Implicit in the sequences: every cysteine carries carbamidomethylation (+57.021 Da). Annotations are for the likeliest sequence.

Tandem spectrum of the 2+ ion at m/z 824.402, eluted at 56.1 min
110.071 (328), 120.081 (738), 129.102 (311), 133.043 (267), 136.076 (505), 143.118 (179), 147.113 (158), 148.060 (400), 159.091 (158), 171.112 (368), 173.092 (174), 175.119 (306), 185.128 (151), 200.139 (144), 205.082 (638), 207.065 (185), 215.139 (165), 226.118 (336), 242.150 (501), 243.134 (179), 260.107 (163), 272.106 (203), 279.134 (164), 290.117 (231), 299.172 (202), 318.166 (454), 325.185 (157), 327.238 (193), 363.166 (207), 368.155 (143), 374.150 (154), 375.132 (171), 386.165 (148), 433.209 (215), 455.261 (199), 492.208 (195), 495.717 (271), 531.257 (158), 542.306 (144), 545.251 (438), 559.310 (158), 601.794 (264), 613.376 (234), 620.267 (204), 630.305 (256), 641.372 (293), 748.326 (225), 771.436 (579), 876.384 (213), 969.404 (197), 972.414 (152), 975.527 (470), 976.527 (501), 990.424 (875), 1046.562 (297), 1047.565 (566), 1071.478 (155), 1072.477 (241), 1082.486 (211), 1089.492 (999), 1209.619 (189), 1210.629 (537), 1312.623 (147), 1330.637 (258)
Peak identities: 148.06 -> y1 +E; 205.08 -> y2 +G; 318.17 -> y3 +I; 559.31 -> y6 +LGA; 363.17 -> b3 +YAQ; 492.21 -> b4 +E; 620.27 -> b5 +Q; 748.33 -> b7 +GA; 876.38 -> b9 +GA; 990.42 -> b11 +GG; 1089.49 -> b12 +V; 1330.64 -> b15 +LGA; 972.41 -> b11-H2O; 1071.48 -> b12-H2O; 1072.48 -> b12-NH3; 1312.62 -> b15-H2O; 242.15 -> int(LGA); 299.17 -> int(GAIG); 368.16 -> int(QEQ-H2O); 386.17 -> int(QEQ); 136.08 -> imm(Y)
Suggested sequence: YAQEQGAGAGGVLGAIGE
Estimated confidence: 99%
Chemical formula: C70H110N20O26 | Calculated mass: 1646.7900 Da | Specificity: one end was not made by the enzyme | Stretches of unproven order: Y1-Q3, G6-A7, G8-A9, L13-A15

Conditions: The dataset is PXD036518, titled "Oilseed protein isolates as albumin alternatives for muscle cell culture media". Recorded for this sample: organism: Brassica napus; material: rapeseed protein isolate; extract: alkaline extraction, acid precipitation, soluble at pH 7.2, ultrafiltration 3 kDa. The protease used was trypsin. Instrument: Orbitrap Exploris 480 (fragmentation by HCD).